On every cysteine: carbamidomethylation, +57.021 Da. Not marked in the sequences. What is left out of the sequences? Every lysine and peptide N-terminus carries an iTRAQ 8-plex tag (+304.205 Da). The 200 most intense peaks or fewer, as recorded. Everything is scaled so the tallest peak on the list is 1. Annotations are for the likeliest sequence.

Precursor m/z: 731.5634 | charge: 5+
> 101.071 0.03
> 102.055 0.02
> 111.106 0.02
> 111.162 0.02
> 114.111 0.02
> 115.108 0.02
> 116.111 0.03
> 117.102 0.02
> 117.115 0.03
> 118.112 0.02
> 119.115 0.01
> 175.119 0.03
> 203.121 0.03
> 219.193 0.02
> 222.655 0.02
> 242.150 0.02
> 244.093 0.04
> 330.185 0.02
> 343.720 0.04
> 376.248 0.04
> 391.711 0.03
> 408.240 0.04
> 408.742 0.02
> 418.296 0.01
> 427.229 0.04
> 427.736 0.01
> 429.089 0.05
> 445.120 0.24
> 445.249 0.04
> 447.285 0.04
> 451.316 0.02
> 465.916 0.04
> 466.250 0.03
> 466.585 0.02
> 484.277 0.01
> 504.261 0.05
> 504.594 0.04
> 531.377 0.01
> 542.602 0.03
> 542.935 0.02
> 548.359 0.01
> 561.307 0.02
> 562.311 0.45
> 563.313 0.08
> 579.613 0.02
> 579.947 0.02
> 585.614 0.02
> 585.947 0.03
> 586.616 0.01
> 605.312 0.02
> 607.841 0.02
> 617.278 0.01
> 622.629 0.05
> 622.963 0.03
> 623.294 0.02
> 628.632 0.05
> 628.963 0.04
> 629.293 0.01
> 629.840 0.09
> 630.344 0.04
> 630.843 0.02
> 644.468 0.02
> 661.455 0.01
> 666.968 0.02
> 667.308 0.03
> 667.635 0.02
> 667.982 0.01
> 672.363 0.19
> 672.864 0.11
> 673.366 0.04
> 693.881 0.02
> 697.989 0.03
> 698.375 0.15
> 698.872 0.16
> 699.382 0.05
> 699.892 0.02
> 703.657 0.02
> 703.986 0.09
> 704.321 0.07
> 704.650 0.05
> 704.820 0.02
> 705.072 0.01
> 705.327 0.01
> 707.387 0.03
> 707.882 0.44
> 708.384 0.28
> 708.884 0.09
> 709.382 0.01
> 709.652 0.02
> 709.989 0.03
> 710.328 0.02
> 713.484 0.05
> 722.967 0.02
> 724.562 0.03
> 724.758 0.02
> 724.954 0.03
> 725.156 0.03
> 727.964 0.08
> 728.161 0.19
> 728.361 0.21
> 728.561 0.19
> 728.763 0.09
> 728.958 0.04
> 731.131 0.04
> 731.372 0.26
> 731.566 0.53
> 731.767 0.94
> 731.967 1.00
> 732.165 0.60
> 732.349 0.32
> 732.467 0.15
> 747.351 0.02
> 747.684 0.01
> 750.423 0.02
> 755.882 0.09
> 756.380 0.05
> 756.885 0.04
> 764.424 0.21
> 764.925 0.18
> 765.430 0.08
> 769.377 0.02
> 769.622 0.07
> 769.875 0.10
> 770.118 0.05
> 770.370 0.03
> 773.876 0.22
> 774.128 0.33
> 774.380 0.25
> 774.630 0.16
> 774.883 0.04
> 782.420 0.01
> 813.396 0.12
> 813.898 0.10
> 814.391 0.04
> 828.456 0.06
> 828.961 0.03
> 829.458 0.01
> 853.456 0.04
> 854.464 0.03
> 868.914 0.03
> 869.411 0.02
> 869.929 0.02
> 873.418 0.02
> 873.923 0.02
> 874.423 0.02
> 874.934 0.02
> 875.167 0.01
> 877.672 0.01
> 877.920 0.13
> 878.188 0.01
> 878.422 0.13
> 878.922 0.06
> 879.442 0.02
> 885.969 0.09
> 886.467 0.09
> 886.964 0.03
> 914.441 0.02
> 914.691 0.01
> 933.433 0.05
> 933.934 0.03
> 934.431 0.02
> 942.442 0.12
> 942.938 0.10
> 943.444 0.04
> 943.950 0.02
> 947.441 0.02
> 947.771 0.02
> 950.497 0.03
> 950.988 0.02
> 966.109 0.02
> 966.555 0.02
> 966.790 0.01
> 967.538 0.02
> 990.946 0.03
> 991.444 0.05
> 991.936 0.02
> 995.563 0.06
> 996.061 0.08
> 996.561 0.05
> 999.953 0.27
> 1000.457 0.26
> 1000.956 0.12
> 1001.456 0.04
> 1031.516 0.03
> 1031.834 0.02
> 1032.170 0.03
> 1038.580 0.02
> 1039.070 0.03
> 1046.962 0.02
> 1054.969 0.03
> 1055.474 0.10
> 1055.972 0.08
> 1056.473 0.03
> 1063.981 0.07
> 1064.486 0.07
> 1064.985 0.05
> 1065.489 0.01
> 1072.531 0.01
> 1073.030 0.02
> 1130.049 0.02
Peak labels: 731.967 is precursor^5+ 2nd isotope; 731.767 is precursor^5+ isotope; 732.165 is precursor^5+ 3rd isotope; 731.566 is precursor^5+; 562.311 is b3; 707.882 is b11^2+; 708.384 is b11^2+ isotope; 999.953 is y16^2+; 1000.457 is y16^2+ isotope; 728.361 is precursor-17^5+ isotope; 764.424 is b12^2+; 728.161 is precursor-17^5+; 728.561 is precursor-17^5+ 2nd isotope; 672.363 is b10^2+; 764.925 is b12^2+ isotope; 698.872 is b11-18^2+; 698.375 is y11^2+; 877.920 is y14^2+; 878.422 is y14^2+ isotope; 942.442 is y15^2+; 1000.956 is y16^2+ 2nd isotope; 813.396 is y13^2+; 672.864 is b10^2+ isotope; 942.938 is y15^2+ isotope; 1055.474 is y17-17^2+; 813.898 is y13^2+ isotope; 728.763 is precursor-17^5+ 3rd isotope; 885.969 is b14^2+; 886.467 is b14^2+ isotope; 708.884 is b11^2+ 2nd isotope; 755.882 is y12^2+; 629.840 is y10^2+; 1055.972 is y17-17^2+ isotope; 563.313 is b3 isotope; 727.964 is precursor-18^5+; 765.430 is b12^2+ 2nd isotope; 1064.486 is y17^2+ isotope; 1063.981 is y17^2+; 878.922 is y14^2+ 2nd isotope; 828.456 is b13^2+; 699.382 is b11-18^2+ isotope; 628.632 is y15^3+; 933.433 is y15-18^2+; 756.380 is y12^2+ isotope; 504.261 is y12^3+; 1064.985 is y17^2+ 2nd isotope; 991.444 is y16-17^2+; 376.248 is b1; 628.963 is y15^3+ isotope; 408.240 is y6^2+; 630.344 is y10^2+ isotope; 943.444 is y15^2+ 2nd isotope; 465.916 is y11^3+; 814.391 is y13^2+ 2nd isotope; 504.594 is y12^3+ isotope; 1001.456 is y16^2+ 3rd isotope; 673.366 is b10^2+ 2nd isotope; 343.720 is y5^2+; 756.885 is y12^2+ 2nd isotope; 447.285 is b2; 244.093 is int(QD); 709.989 is y17^3+ isotope; 116.111 is reporter ion; 1056.473 is y17-17^2+ 2nd isotope; 466.250 is y11^3+ isotope; 1054.969 is y17-18^2+; 585.947 is y14^3+ isotope; 886.964 is b14^2+ 2nd isotope; 667.308 is y16^3+ isotope; 175.119 is y1; 868.914 is y14-18^2+; 828.961 is b13^2+ isotope; 101.071 is Q immonium; 950.497 is b15^2+; 990.946 is y16-18^2+; 542.602 is y13^3+; 933.934 is y15-18^2+ isotope; 117.115 is reporter ion; 699.892 is b11-18^2+ 2nd isotope; 747.351 is y18^3+; 666.968 is y16^3+; 934.431 is y15-18^2+ 2nd isotope; 102.055 is E immonium; 607.841 is b9^2+; 117.102 is reporter ion; 542.935 is y13^3+ isotope; 222.655 is y3^2+; 869.411 is y14-18^2+ isotope; 114.111 is reporter ion; 710.328 is y17^3+ 2nd isotope; 118.112 is reporter ion; 950.988 is b15^2+ isotope; 630.843 is y10^2+ 2nd isotope; 667.635 is y16^3+ 2nd isotope; 466.585 is y11^3+ 2nd isotope; 1130.049 is b18^2+; 1073.030 is b17^2+ isotope; 408.742 is y6^2+ isotope; 585.614 is y14^3+; 991.936 is y16-17^2+ isotope; 709.652 is y17^3+; 242.150 is int(LQ); 943.950 is y15^2+ 3rd isotope; 115.108 is reporter ion; 747.684 is y18^3+ isotope; 709.382 is b11^2+ 3rd isotope; 1065.489 is y17^2+ 3rd isotope; 629.293 is y15^3+ 2nd isotope; 484.277 is b7-18^2+; 119.115 is reporter ion; 829.458 is b13^2+ 2nd isotope; 1072.531 is b17^2+
Proposed peptides:
1. AADPVARQTEALQDEEDDHSQVEELERLR 99%
Modified residues: only the fixed ones | Calculated monoisotopic mass: 3652.7872 Da | Protein: Pyridoxal-dependent decarboxylase domain-containing protein 1 (Pdxdc1, A0A1W2Q6L1)

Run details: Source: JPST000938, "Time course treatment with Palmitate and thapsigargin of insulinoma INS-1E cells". Sample species: Rattus rattus. Sample conditions: material: INS-1E insulinoma cells; strain: INS-1E. Digestion: trypsin. Peptides were fragmented with HCD and the spectra were recorded on LTQ Orbitrap Velos.